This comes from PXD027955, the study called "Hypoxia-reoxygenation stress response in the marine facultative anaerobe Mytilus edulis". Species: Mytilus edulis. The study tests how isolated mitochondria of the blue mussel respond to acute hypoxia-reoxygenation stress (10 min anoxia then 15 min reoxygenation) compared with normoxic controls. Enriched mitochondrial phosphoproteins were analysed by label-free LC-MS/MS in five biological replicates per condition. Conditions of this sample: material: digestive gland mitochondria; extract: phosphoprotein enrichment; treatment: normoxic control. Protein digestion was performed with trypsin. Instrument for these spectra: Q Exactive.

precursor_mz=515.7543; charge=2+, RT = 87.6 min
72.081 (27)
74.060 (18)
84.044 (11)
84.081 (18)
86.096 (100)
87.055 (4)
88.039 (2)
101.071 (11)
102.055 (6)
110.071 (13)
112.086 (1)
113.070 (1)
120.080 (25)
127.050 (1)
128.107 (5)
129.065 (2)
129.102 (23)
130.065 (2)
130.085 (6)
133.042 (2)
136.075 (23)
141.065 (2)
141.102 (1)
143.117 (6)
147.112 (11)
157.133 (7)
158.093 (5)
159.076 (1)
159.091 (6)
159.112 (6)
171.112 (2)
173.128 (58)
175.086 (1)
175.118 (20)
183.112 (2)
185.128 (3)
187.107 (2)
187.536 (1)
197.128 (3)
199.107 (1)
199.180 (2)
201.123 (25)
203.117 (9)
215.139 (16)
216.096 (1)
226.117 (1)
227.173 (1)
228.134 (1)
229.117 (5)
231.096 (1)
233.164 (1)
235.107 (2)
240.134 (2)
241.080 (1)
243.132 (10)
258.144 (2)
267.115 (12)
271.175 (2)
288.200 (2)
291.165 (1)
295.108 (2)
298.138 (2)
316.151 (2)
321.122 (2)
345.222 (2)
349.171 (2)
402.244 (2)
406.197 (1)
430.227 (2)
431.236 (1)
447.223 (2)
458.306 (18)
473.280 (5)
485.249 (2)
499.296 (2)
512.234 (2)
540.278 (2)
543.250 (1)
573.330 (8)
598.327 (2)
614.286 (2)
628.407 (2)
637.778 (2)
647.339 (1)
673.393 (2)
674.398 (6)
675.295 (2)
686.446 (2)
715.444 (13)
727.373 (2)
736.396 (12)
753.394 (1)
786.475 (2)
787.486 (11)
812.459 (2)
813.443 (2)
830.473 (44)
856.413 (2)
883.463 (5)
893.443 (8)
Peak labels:
y1	175.118
y2	288.200
y3	345.222
y4	458.306
y5	573.330
y6	736.396
y7	883.463
b2	295.108
y1-NH3	158.093
y2-NH3	271.175
a2	267.115
immonium L/I	86.096
immonium D	88.039
immonium R-NH3	112.086
immonium F	120.080
immonium Y	136.075
Proposed peptide: M(ox)FYDLGIR
Estimated probability: 99%
Could also be: none close
PTMs: oxidation on M1
Elemental formula: C47H71N11O13S
Protein's organism: Mytilus edulis
Precursor neutral mass: 1029.494 Da
Probable co-eluting peptide: TVDSLLNLR, charge 2, m/z 515.80; its peaks: b2 201.123, b3 316.151, y3 402.244, y5 628.407, y6 715.444, y7 830.473